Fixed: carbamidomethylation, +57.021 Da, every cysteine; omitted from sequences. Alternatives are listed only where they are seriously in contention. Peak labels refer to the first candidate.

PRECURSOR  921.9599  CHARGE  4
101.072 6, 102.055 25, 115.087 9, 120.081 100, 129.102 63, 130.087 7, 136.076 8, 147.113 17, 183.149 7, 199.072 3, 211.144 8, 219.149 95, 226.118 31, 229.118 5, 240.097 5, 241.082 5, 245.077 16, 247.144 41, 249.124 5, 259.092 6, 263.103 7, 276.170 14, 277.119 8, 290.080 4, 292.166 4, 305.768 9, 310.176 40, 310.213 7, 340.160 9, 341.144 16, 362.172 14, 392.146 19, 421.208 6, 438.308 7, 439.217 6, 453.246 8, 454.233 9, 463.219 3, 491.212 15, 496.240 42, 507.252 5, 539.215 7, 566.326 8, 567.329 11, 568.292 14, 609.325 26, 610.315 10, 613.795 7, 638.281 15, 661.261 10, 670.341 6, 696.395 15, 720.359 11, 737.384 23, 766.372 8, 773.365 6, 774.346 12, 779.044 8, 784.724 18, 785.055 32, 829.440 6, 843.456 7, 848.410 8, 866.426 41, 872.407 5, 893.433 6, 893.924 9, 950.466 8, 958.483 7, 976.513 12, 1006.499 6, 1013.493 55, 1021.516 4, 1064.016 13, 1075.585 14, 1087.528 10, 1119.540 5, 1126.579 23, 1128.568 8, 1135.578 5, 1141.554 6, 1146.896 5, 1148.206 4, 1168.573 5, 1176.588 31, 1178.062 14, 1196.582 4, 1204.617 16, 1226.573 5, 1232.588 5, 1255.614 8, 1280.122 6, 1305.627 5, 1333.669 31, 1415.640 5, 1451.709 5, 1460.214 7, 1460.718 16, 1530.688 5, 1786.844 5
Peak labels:
m/z 147.113: y1
m/z 310.176: y2
m/z 439.217: y3
m/z 496.240: y4
m/z 609.325: y5
m/z 737.384: y6
m/z 866.426: y7
m/z 1013.493: y8
m/z 507.252: y8^2
m/z 1126.579: y9
m/z 1255.614: y10
m/z 1415.640: y11
m/z 1530.688: y12
m/z 1786.844: y14
m/z 893.924: y14^2
m/z 950.466: y15^2
m/z 1064.016: y17^2
m/z 1176.588: y19^2
m/z 784.724: y19^3
m/z 1305.627: y21^2
m/z 1460.214: y24^2
m/z 1146.896: y28^3
m/z 247.144: b2
m/z 362.172: b3
m/z 491.212: b4
m/z 638.281: b5
m/z 766.372: b6
m/z 976.513: b8
m/z 1075.585: b9
m/z 1204.617: b10
m/z 1333.669: b11
m/z 1135.578: b19^2
m/z 1280.122: b21^2
m/z 129.102: y1-H2O
m/z 130.087: y1-NH3
m/z 292.166: y2-H2O
m/z 421.208: y3-H2O
m/z 720.359: y6-NH3
m/z 848.410: y7-H2O
m/z 1119.540: y18-NH3^2
m/z 1232.588: y20-NH3^2
m/z 1451.709: y24-NH3^2
m/z 219.149: a2
m/z 463.219: a4
m/z 183.149: internal-PL-CO
m/z 211.144: internal-PL
m/z 226.118: internal-PQ
m/z 229.118: internal-VE
m/z 241.082: internal-EE-H2O
m/z 245.077: internal-DE
m/z 249.124: internal-EF-CO
m/z 259.092: internal-EE
m/z 263.103: internal-FD
m/z 276.170: internal-FK
m/z 277.119: internal-EF
m/z 290.080: internal-CE
m/z 310.213: internal-PLV
m/z 340.160: internal-PQN
m/z 392.146: internal-FDE
m/z 438.308: internal-KPLV
m/z 453.246: internal-PQNL
m/z 539.215: internal-FDEF
m/z 566.326: internal-PQNLI
m/z 101.072: imm Q
m/z 102.055: imm E
m/z 120.081: imm F
m/z 136.076: imm Y
m/z 785.055: y19^3 M+1
m/z 1460.718: y24^2 M+1
Top candidate: VFDEFKPLVEEPQNLIKQN(deam)CELFEQLGEYK
Probability: 85%
Alternatives: VFDEFKPLVEEPQNLIKQ(deam)NCELFEQLGEYK, probability 10%; VFDEFKPLVEEPQN(deam)LIKQNCELFEQLGEYK, probability 5%
Chemical formula: C168H254N38O53S
Monoisotopic mass: 3683.8069 Da
Mass error: +1.0 ppm
Explained intensity: 82%
Backbone bonds with an ion: 24 of 29
Taxon: Homo sapiens

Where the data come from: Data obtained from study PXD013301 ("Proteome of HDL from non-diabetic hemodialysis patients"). This one is from Homo sapiens. Experimental condition: material: HDL from plasma; clinical group: healthy control (potential kidney donor). Protease used: trypsin. The instrument in this experiment was Q Exactive.